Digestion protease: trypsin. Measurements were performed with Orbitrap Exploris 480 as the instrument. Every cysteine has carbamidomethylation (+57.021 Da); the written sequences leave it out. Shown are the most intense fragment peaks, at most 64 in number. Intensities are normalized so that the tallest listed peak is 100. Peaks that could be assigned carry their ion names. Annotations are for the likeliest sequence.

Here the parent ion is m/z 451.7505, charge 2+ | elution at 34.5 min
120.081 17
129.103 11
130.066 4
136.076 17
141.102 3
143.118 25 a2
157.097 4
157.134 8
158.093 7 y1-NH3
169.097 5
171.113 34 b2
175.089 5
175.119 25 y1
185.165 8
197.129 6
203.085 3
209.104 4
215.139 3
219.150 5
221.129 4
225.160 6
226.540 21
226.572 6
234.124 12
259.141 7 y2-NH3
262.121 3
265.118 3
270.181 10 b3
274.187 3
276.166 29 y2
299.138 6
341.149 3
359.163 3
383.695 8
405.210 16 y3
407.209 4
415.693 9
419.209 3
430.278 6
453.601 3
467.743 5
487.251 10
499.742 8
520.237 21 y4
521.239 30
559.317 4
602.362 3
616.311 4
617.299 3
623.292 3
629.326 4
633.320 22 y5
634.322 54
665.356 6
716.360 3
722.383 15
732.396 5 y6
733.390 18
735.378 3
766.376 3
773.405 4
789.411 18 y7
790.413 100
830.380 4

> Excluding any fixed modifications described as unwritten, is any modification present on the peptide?
No, there is none to report.

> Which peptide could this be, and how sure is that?
IGVLDETR - very high